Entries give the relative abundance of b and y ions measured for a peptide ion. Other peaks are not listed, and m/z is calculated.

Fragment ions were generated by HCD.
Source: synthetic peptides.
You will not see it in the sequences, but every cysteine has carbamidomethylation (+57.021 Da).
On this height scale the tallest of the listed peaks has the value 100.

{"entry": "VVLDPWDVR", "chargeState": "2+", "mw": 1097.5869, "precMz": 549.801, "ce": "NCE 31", "mz": [175.119, 199.144, 274.187, 312.228, 336.677, 389.214, 427.255, 450.732, 575.294, 672.346, 787.373, 825.414, 900.457, 999.526], "h": [12, 65, 43, 3, 24, 4, 3, 1, 4, 100, 17, 1, 35, 3], "annotation": ["y(1)", "b(2)", "y(2)", "b(3)", "y(5)^2+", "y(3)", "b(4)", "y(7)^2+", "y(4)", "y(5)", "y(6)", "b(7)", "y(7)", "y(8)"]}

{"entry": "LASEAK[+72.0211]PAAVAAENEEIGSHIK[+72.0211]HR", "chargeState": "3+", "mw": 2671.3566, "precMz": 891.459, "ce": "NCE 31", "mz": [175.119, 185.128, 272.160, 312.178, 313.193, 401.203, 472.240, 512.294, 672.356, 796.395, 827.402, 831.913, 849.469, 881.448, 906.490, 911.483, 916.966, 952.485, 1001.011, 1019.574, 1101.069, 1136.588, 1148.617, 1244.625, 1249.630, 1277.660, 1280.144, 1391.703, 1520.745, 1591.782, 1662.819], "h": [53, 31, 22, 10, 11, 15, 11, 8, 8, 8, 3, 9, 4, 14, 29, 5, 15, 4, 100, 10, 14, 9, 6, 1, 3, 1, 3, 12, 2, 2, 2], "annotation": ["y(1)", "b(2)", "b(3)", "y(2)", "y(4)^2+", "b(4)", "b(5)", "y(3)", "b(6)", "y(13)^2+", "b(16)^2+", "y(14)^2+", "y(6)", "y(15)^2+", "y(7)", "b(9)", "y(16)^2+", "y(17)^2+", "y(18)^2+", "y(8)", "y(19)^2+", "y(20)^2+", "y(9)", "y(22)^2+", "b(23)^2+", "y(10)", "y(23)^2+", "y(11)", "y(12)", "y(13)", "y(14)"]}

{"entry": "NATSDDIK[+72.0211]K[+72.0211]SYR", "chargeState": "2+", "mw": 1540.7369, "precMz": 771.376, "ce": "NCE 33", "mz": [175.119, 186.087, 287.135, 338.182, 425.214, 604.221, 625.330, 678.836, 825.446, 938.531, 1053.557, 1168.584, 1255.616, 1356.664], "h": [37, 33, 11, 11, 41, 4, 52, 3, 79, 43, 42, 43, 100, 60], "annotation": ["y(1)", "b(2)", "b(3)", "y(2)", "y(3)", "b(6)", "y(4)", "y(10)^2+", "y(5)", "y(6)", "y(7)", "y(8)", "y(9)", "y(10)"]}

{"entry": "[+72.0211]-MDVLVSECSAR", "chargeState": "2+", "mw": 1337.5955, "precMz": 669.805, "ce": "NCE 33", "mz": [175.119, 246.156, 333.188, 418.164, 531.248, 630.317, 717.349], "h": [34, 6, 6, 100, 24, 3, 1], "annotation": ["y(1)", "y(2)", "y(3)", "b(3)", "b(4)", "b(5)", "b(6)"]}

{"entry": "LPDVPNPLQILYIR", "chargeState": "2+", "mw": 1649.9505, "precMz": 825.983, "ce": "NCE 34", "mz": [175.119, 211.144, 288.203, 326.171, 425.239, 451.266, 508.319, 564.350, 613.866, 677.434, 733.388, 805.493, 918.577, 1015.630, 1129.673, 1226.726, 1325.794, 1363.762, 1440.821, 1537.874], "h": [9, 6, 2, 35, 9, 3, 2, 5, 3, 5, 1, 6, 3, 32, 10, 100, 5, 1, 6, 3], "annotation": ["y(1)", "b(2)", "y(2)", "b(3)", "b(4)", "y(3)", "y(8)^2+", "y(4)", "y(10)^2+", "y(5)", "b(7)", "y(6)", "y(7)", "y(8)", "y(9)", "y(10)", "y(11)", "b(12)", "y(12)", "y(13)"]}

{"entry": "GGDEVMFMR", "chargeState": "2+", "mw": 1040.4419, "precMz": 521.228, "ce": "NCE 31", "mz": [115.050, 175.119, 230.077, 292.638, 306.159, 359.120, 453.228, 458.188, 584.268, 589.229, 683.337, 812.379, 867.338, 927.406], "h": [20, 31, 44, 2, 17, 20, 42, 6, 100, 1, 52, 17, 1, 7], "annotation": ["b(2)", "y(1)", "b(3)", "y(4)^2+", "y(2)", "b(4)", "y(3)", "b(5)", "y(4)", "b(6)", "y(5)", "y(6)", "b(8)", "y(7)"]}

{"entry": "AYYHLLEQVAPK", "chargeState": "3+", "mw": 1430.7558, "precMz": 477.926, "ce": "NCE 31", "mz": [147.113, 235.108, 244.166, 315.203, 324.661, 336.190, 381.203, 392.732, 398.171, 414.271, 445.724, 517.803, 535.230, 542.330, 599.335, 648.314, 671.372, 680.867, 761.398, 784.456, 890.441, 897.540, 1018.499, 1034.599, 1117.568], "h": [39, 12, 100, 33, 2, 7, 2, 9, 1, 15, 1, 34, 7, 28, 25, 23, 32, 9, 7, 30, 7, 27, 4, 5, 1], "annotation": ["y(1)", "b(2)", "y(2)", "y(3)", "b(5)^2+", "y(6)^2+", "b(6)^2+", "y(7)^2+", "b(3)", "y(4)", "b(7)^2+", "y(9)^2+", "b(4)", "y(5)", "y(10)^2+", "b(5)", "y(6)", "y(11)^2+", "b(6)", "y(7)", "b(7)", "y(8)", "b(8)", "y(9)", "b(9)"]}

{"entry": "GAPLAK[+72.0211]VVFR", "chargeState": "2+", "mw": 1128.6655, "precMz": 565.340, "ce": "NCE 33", "mz": [129.066, 175.119, 226.119, 322.187, 339.203, 360.724, 396.242, 410.240, 421.256, 452.784, 501.311, 520.324, 610.356, 709.424, 720.440, 791.477, 904.561, 1001.614], "h": [3, 14, 10, 10, 3, 1, 2, 2, 10, 2, 56, 21, 1, 1, 33, 100, 42, 18], "annotation": ["b(2)", "y(1)", "b(3)", "y(2)", "b(4)", "y(5)^2+", "y(6)^2+", "b(5)", "y(3)", "y(7)^2+", "y(8)^2+", "y(4)", "b(6)", "b(7)", "y(5)", "y(6)", "y(7)", "y(8)"]}

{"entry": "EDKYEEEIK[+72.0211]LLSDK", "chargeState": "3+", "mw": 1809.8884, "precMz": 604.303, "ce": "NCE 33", "mz": [147.113, 175.090, 262.140, 349.172, 373.172, 388.232, 444.774, 462.256, 536.235, 575.340, 665.278, 775.456, 794.320, 841.430, 888.540, 923.363, 1017.583, 1036.447], "h": [29, 6, 29, 83, 5, 13, 7, 78, 6, 97, 9, 100, 10, 8, 19, 27, 3, 18], "annotation": ["y(1)", "y(3)^2+", "y(2)", "y(3)", "b(3)", "y(6)^2+", "y(7)^2+", "y(4)", "b(4)", "y(5)", "b(5)", "y(6)", "b(6)", "y(13)^2+", "y(7)", "b(7)", "y(8)", "b(8)"]}

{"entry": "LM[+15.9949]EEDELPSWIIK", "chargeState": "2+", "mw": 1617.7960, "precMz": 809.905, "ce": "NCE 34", "mz": [147.113, 260.197, 261.127, 373.281, 390.169, 519.212, 559.360, 646.392, 743.445, 856.529, 876.366, 985.572, 1100.599, 1229.641, 1358.684], "h": [29, 23, 45, 14, 13, 4, 12, 5, 100, 25, 4, 13, 24, 16, 39], "annotation": ["y(1)", "y(2)", "b(2)", "y(3)", "b(3)", "b(4)", "y(4)", "y(5)", "y(6)", "y(7)", "b(7)", "y(8)", "y(9)", "y(10)", "y(11)"]}

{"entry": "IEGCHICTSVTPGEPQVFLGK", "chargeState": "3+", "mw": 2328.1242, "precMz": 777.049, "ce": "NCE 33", "mz": [147.113, 159.113, 204.134, 243.134, 300.155, 317.218, 394.737, 464.287, 529.723, 536.295, 563.355, 586.819, 597.245, 629.781, 710.329, 788.466, 870.360, 917.509, 971.407, 974.531, 1058.439, 1071.583, 1157.508, 1172.631, 1258.555], "h": [27, 7, 41, 24, 3, 16, 12, 29, 6, 44, 10, 10, 28, 12, 31, 96, 17, 6, 13, 29, 23, 100, 17, 15, 13], "annotation": ["y(1)", "y(3)^2+", "y(2)", "b(2)", "b(3)", "y(3)", "y(7)^2+", "y(4)", "b(9)^2+", "y(10)^2+", "y(5)", "y(11)^2+", "b(5)", "b(11)^2+", "b(6)", "y(7)", "b(7)", "y(8)", "b(8)", "y(9)", "b(9)", "y(10)", "b(10)", "y(11)", "b(11)"]}

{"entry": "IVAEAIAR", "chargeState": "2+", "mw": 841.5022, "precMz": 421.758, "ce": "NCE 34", "mz": [175.119, 213.160, 246.156, 284.197, 359.240, 430.277, 484.277, 559.320, 630.357, 729.425], "h": [44, 19, 3, 2, 4, 26, 1, 14, 100, 23], "annotation": ["y(1)", "b(2)", "y(2)", "b(3)", "y(3)", "y(4)", "b(5)", "y(5)", "y(6)", "y(7)"]}

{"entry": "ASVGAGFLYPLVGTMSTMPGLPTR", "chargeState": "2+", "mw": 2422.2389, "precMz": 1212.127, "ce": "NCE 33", "mz": [175.119, 258.145, 315.166, 373.219, 590.293, 640.378, 703.377, 771.418, 959.498, 1090.538, 1191.586, 1248.608, 1347.676, 1557.813, 1720.876], "h": [12, 5, 7, 20, 6, 40, 12, 7, 8, 7, 6, 40, 14, 100, 18], "annotation": ["y(1)", "b(3)", "b(4)", "y(3)", "b(7)", "y(6)", "b(8)", "y(7)", "y(9)", "y(10)", "y(11)", "y(12)", "y(13)", "y(15)", "y(16)"]}

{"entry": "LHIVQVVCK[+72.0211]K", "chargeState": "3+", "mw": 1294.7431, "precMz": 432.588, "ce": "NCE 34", "mz": [147.113, 232.155, 251.150, 296.184, 347.229, 364.234, 463.303, 591.361, 690.430], "h": [16, 1, 100, 1, 52, 94, 46, 40, 16], "annotation": ["y(1)", "b(4)^2+", "b(2)", "b(5)^2+", "y(2)", "b(3)", "b(4)", "b(5)", "b(6)"]}